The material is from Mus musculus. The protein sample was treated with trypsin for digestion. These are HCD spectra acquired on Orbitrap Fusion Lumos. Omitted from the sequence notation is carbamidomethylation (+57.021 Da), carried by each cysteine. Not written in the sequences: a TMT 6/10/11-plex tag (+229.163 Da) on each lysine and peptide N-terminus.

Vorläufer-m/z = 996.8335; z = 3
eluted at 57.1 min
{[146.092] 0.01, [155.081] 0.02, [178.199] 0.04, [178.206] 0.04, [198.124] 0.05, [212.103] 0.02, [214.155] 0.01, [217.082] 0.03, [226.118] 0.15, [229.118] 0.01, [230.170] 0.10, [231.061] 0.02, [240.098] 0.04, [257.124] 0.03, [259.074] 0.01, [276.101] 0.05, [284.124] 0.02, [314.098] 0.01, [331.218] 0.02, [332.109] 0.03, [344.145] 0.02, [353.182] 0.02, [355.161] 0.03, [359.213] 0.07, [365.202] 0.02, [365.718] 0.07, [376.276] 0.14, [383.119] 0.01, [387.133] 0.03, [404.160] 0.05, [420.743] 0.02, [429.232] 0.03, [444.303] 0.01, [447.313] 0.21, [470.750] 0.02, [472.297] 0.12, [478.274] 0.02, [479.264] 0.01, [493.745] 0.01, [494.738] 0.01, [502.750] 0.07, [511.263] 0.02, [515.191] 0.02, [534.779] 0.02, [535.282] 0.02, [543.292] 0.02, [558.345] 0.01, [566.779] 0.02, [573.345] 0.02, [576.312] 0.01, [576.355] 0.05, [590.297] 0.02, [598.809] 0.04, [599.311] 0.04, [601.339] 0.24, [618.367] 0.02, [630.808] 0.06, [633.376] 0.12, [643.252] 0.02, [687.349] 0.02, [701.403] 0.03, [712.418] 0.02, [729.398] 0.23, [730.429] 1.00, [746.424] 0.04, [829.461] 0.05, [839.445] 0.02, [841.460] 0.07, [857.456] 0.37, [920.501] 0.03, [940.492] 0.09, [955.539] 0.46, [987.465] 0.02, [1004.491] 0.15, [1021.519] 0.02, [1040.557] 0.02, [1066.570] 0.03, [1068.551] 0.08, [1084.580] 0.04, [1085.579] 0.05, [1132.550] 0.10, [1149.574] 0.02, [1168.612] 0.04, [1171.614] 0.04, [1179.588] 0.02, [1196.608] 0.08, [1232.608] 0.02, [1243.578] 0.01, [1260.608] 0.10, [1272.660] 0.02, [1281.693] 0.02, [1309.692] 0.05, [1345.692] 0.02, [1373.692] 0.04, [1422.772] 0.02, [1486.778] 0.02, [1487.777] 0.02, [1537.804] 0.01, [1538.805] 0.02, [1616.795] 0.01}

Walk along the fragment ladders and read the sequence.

The 3+ precursor at m/z 996.8335 corresponds to a neutral mass of 2987.479 Da.

From the C-terminus, the y series, with water plus one proton (19.018) as its origin:
y1 376.276: +357.258 = K(+229.16)
y2 447.313: +71.037 = A
y3 576.355: +129.042 = E
y4 633.376: +57.021 = G
y5 730.429: +97.053 = P
y7 955.539: +225.110 = a gap, perhaps P + Q
y8 1084.580: +129.041 = E
y9 1171.614: +87.034 = S
y10 1272.660: +101.046 = T
Last y ion to whole peptide (MH+): 1715.83 = a gap of unknown composition

b series from the N-terminal end, starting value H+ (1.007):
b1 359.213: +358.206 = E with the terminal +229.16
b2 472.297: +113.084 = L/I
b3 601.339: +129.042 = E
b4 729.398: +128.059 = Q
b5 857.456: +128.058 = Q
b6 1004.491: +147.035 = M(+15.99)
b7 1132.550: +128.059 = Q
b8 1260.608: +128.058 = Q
b9 1373.692: +113.084 = L/I
b10 1486.778: +113.086 = L/I

Given the precursor mass, the b ion at 1486.778 and the y ion at 1272.660 break bonds that are 230.06 apart: possibly D + D

Together the steps give ELEQQM[+15.9949]QQLL[gap 230.06]TSE[gap 225.110]PGEAK, with each open stretch written as its mass. I and L are not distinguished.

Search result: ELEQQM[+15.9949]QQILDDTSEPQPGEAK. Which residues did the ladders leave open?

The gap of 230.06 is DD, calculated 230.054.
The gap of 225.110 is PQ, calculated 225.111.
The peptide's calculated mass is 2987.480 Da.

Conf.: confident, 99%
Peak annotations:
155.081	int(PG)
198.124	int(PQ-CO)
217.082	int(DT)
226.118	int(PQ)
229.118	int(LD)
230.170	cleaved tag
231.061	int(DD)
257.124	int(QQ)
276.101	int(QM[+15.9949])
284.124	int(PGE)
314.098	int(DDT-H2O)
331.218	a1+
332.109	int(DDT)
344.145	int(LDD)
355.161	int(EPQ)
359.213	b1+
365.718	y5++
376.276	y1+
404.160	int(QQM[+15.9949])
420.743	y6-H2O++
444.303	a2+
447.313	y2+
472.297	b2+
478.274	y7++
558.345	y3-H2O+
573.345	a3+
576.355	y3+
601.339	b3+
633.376	y4+
701.403	a4+
712.418	y5-H2O+
729.398	b4+
730.429	y5+
829.461	a5+
839.445	b5-H2O+
841.460	y6-NH3+
857.456	b5+
940.492	b6-CH4SO+
955.539	y7+
987.465	b6-NH3+
1004.491	b6+
1066.570	y8-H2O+
1068.551	b7-CH4SO+
1084.580	y8+
1132.550	b7+
1171.614	y9+
1196.608	b8-CH4SO+
1232.608	a8+
1243.578	b8-NH3+
1260.608	b8+
1272.660	y10+
1309.692	b9-CH4SO+
1345.692	a9+
1373.692	b9+
1422.772	b10-CH4SO+
1486.778	b10+
1487.777	b10+ 13C
1537.804	b11-CH4SO+
1538.805	b11-CH4SO+ 13C